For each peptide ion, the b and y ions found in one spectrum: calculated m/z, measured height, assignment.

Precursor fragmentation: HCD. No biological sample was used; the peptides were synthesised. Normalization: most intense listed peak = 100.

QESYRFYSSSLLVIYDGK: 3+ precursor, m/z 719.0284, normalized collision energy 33
ion 147.113: 29 y1
ion 204.134: 80 y2
ion 258.108: 11 b2
ion 319.161: 52 y3
ion 482.225: 83 y4
ion 595.309: 92 y5
ion 694.377: 100 y6
ion 807.461: 57 y7
ion 920.545: 13 y8
ion 949.488: 18 y16^2+
ion 1007.577: 5 y9
ion 1235.533: 15 b10
ion 1348.617: 9 b11

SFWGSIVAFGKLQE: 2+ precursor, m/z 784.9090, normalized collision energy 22
ion 148.060: 7 y1
ion 235.108: 14 b2
ion 276.119: 37 y2
ion 389.203: 15 y3
ion 421.187: 19 b3
ion 478.208: 20 b4
ion 517.298: 16 y4
ion 565.241: 16 b5
ion 574.320: 79 y5
ion 590.811: 4 b11^2+
ion 647.353: 10 b12^2+
ion 667.859: 70 y12^2+
ion 678.325: 29 b6
ion 711.382: 60 b13^2+
ion 721.388: 72 y6
ion 741.393: 6 y13^2+
ion 777.393: 34 b7
ion 792.425: 95 y7
ion 848.430: 23 b8
ion 891.493: 100 y8
ion 995.499: 18 b9
ion 1004.578: 19 y9
ion 1052.520: 7 b10
ion 1091.609: 14 y10
ion 1148.631: 29 y11
ion 1180.615: 10 b11
ion 1293.699: 32 b12
ion 1334.710: 8 y12
ion 1421.758: 4 b13

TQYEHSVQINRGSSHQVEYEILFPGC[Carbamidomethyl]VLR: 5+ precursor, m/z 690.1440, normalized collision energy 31
ion 175.119: 12 y1
ion 230.114: 9 b2
ion 288.203: 2 y2
ion 351.192: 61 y6^2+
ion 387.271: 3 y3
ion 393.177: 2 b3
ion 424.726: 8 y7^2+
ion 522.219: 2 b4
ion 547.302: 8 y4
ion 604.324: 29 y5
ion 618.294: 16 b16^3+
ion 651.317: 10 b17^3+
ion 694.331: 42 b18^3+
ion 701.376: 100 y6
ion 748.686: 22 b19^3+
ion 791.700: 99 b20^3+
ion 829.395: 19 b21^3+
ion 848.445: 15 y7
ion 862.909: 5 b15^2+
ion 926.938: 11 b16^2+
ion 948.463: 2 b24^3+
ion 961.529: 3 y8
ion 976.472: 11 b17^2+
ion 1040.993: 5 b18^2+
ion 1122.525: 2 b19^2+
ion 1187.046: 22 b20^2+
ion 1243.588: 6 b21^2+
ion 1300.130: 2 b22^2+

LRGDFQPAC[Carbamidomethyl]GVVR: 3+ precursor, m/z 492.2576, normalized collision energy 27
ion 175.119: 5 y1
ion 221.624: 1 b4^2+
ion 270.192: 1 b2
ion 274.187: 4 y2
ion 295.158: 6 b5^2+
ion 295.658: 10 y5^2+
ion 359.188: 20 b6^2+
ion 373.256: 3 y3
ion 379.703: 54 y7^2+
ion 407.714: 11 b7^2+
ion 430.277: 28 y4
ion 442.241: 17 b4
ion 443.233: 7 b8^2+
ion 523.248: 1 b9^2+
ion 589.309: 31 b5
ion 590.308: 82 y5
ion 661.345: 24 y6
ion 717.368: 73 b6
ion 758.398: 100 y7
ion 885.458: 6 b8
ion 886.456: 4 y8

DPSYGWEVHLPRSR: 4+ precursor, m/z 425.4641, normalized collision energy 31
ion 175.119: 17 y1
ion 213.087: 8 b2
ion 255.821: 7 y6^3+
ion 258.156: 3 y4^2+
ion 262.151: 2 y2
ion 288.844: 8 y7^3+
ion 300.119: 2 b3
ion 314.698: 13 y5^2+
ion 383.228: 37 y6^2+
ion 393.884: 6 y9^3+
ion 412.891: 10 y10^3+
ion 432.762: 50 y7^2+
ion 467.246: 4 y11^3+
ion 497.283: 69 y8^2+
ion 515.305: 13 y4
ion 590.323: 29 y9^2+
ion 618.833: 100 y10^2+
ion 700.365: 8 y11^2+
ion 743.881: 6 y12^2+

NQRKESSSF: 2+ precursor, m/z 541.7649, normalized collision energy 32
ion 166.086: 100 y1
ion 243.109: 9 b2
ion 253.118: 47 y2
ion 399.210: 9 b3
ion 415.709: 12 b7^2+
ion 459.225: 13 b8^2+
ion 484.743: 9 y8^2+
ion 656.347: 24 b5
ion 743.379: 20 b6
ion 830.411: 23 b7
ion 917.444: 19 b8

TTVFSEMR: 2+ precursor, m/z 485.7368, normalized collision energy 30
ion 203.103: 27 b2
ion 302.171: 2 b3
ion 306.159: 16 y2
ion 335.155: 1 y5^2+
ion 384.689: 1 y6^2+
ion 435.202: 4 y3
ion 522.234: 39 y4
ion 669.302: 100 y5
ion 768.371: 77 y6
ion 869.419: 7 y7

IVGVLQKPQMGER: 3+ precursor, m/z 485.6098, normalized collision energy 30
ion 175.119: 26 y1
ion 213.160: 24 b2
ion 270.181: 21 b3
ion 359.171: 3 y6^2+
ion 361.183: 4 y3
ion 369.250: 2 b4
ion 423.219: 11 y7^2+
ion 487.248: 4 y8^2+
ion 492.223: 5 y4
ion 543.790: 30 y9^2+
ion 593.324: 8 y10^2+
ion 621.835: 100 y11^2+
ion 671.369: 31 y12^2+
ion 717.335: 91 y6
ion 845.430: 26 y7
ion 973.488: 14 y8
ion 1086.572: 5 y9

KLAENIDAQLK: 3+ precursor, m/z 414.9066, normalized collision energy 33
ion 147.113: 100 y1
ion 242.186: 21 b2
ion 260.197: 44 y2
ion 313.223: 7 b3
ion 388.255: 5 y3
ion 442.266: 10 b4
ion 459.293: 25 y4
ion 556.309: 19 b5
ion 574.320: 44 y5

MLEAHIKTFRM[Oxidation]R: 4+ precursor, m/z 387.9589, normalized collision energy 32
ion 175.119: 50 y1
ion 245.132: 15 b2
ion 313.166: 4 y4^2+
ion 322.154: 4 y2
ion 323.188: 8 y7^3+
ion 363.689: 13 y5^2+
ion 368.875: 88 y8^3+
ion 374.174: 2 b3
ion 392.554: 55 y9^3+
ion 427.737: 69 y6^2+
ion 435.568: 18 y10^3+
ion 473.263: 24 y11^3+
ion 484.279: 100 y7^2+
ion 552.808: 61 y8^2+
ion 588.327: 90 y9^2+
ion 652.848: 59 y10^2+
ion 726.372: 3 y5
ion 854.466: 6 y6
ion 967.551: 3 y7

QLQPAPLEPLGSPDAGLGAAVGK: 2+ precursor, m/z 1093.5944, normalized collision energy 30
ion 147.113: 4 y1
ion 204.134: 22 y2
ion 242.150: 42 b2
ion 303.203: 17 y3
ion 370.208: 89 b3
ion 374.240: 18 y4
ion 445.277: 6 y5
ion 467.261: 5 b4
ion 478.264: 1 y11^2+
ion 502.298: 21 y6
ion 538.298: 26 b5
ion 615.382: 5 y7
ion 655.359: 14 y15^2+
ion 672.404: 14 y8
ion 719.880: 3 y16^2+
ion 743.441: 24 y9
ion 748.435: 5 b7
ion 776.422: 1 y17^2+
ion 824.949: 26 y18^2+
ion 858.468: 2 y10
ion 860.467: 7 y19^2+
ion 877.478: 11 b8
ion 908.994: 28 y20^2+
ion 955.521: 40 y11
ion 973.023: 4 y21^2+
ion 1042.553: 11 y12
ion 1087.615: 1 b10
ion 1099.574: 22 y13
ion 1144.636: 1 b11
ion 1212.658: 4 y14
ion 1231.668: 2 b12
ion 1309.711: 100 y15
ion 1328.721: 1 b13
ion 1438.754: 15 y16
ion 1443.748: 2 b14
ion 1514.785: 2 b15
ion 1551.838: 2 y17
ion 1648.891: 43 y18
ion 1719.928: 3 y19
ion 1816.980: 23 y20

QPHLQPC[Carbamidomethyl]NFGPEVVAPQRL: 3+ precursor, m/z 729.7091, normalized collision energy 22
ion 132.102: 1 y1
ion 226.119: 1 b2
ion 257.161: 10 y4^2+
ion 288.203: 2 y2
ion 292.679: 4 y5^2+
ion 351.190: 1 b6^2+
ion 363.178: 2 b3
ion 391.748: 1 y7^2+
ion 416.262: 2 y3
ion 431.205: 3 b7^2+
ion 476.262: 7 b4
ion 488.227: 11 b8^2+
ion 504.795: 60 y9^2+
ion 513.314: 87 y4
ion 533.306: 9 y10^2+
ion 561.761: 14 b9^2+
ion 584.352: 93 y5
ion 590.272: 27 b10^2+
ion 604.320: 27 b5
ion 606.840: 4 y11^2+
ion 638.798: 5 b11^2+
ion 683.420: 100 y6
ion 701.373: 2 b6
ion 703.320: 34 b12^2+
ion 752.854: 31 b13^2+
ion 782.488: 35 y7
ion 792.404: 17 y14^2+
ion 802.388: 16 b14^2+
ion 837.906: 9 b15^2+
ion 861.404: 4 b7
ion 886.433: 1 b16^2+
ion 911.531: 9 y8
ion 975.447: 11 b8
ion 981.504: 1 y17^2+
ion 1008.584: 42 y9
ion 1065.605: 37 y10
ion 1122.515: 17 b9
ion 1179.536: 27 b10
ion 1212.674: 4 y11
ion 1326.716: 2 y12
ion 1405.632: 2 b12
ion 1504.700: 1 b13
ion 1674.806: 1 b15

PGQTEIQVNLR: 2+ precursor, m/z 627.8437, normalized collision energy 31
ion 155.081: 17 b2
ion 175.119: 13 y1
ion 283.140: 63 b3
ion 288.203: 6 y2
ion 384.188: 10 b4
ion 402.246: 21 y3
ion 501.314: 28 y4
ion 513.230: 19 b5
ion 550.807: 2 y9^2+
ion 626.314: 6 b6
ion 629.373: 69 y5
ion 742.457: 74 y6
ion 754.373: 6 b7
ion 871.500: 65 y7
ion 972.547: 100 y8
ion 1100.606: 15 y9
ion 1157.627: 68 y10

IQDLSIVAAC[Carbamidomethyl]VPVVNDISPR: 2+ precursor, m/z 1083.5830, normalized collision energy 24
ion 242.150: 7 b2
ion 272.172: 8 y2
ion 357.177: 15 b3
ion 359.204: 9 y3
ion 470.261: 8 b4
ion 557.293: 8 b5
ion 670.377: 14 b6
ion 701.358: 9 y6
ion 769.445: 14 b7
ion 800.426: 6 y7
ion 840.483: 10 b8
ion 911.520: 13 b9
ion 996.547: 100 y9
ion 1095.616: 18 y10
ion 1170.619: 8 b11
ion 1255.646: 46 y11
ion 1326.683: 62 y12
ion 1397.721: 66 y13
ion 1496.789: 47 y14
ion 1609.873: 7 y15
ion 1696.905: 10 y16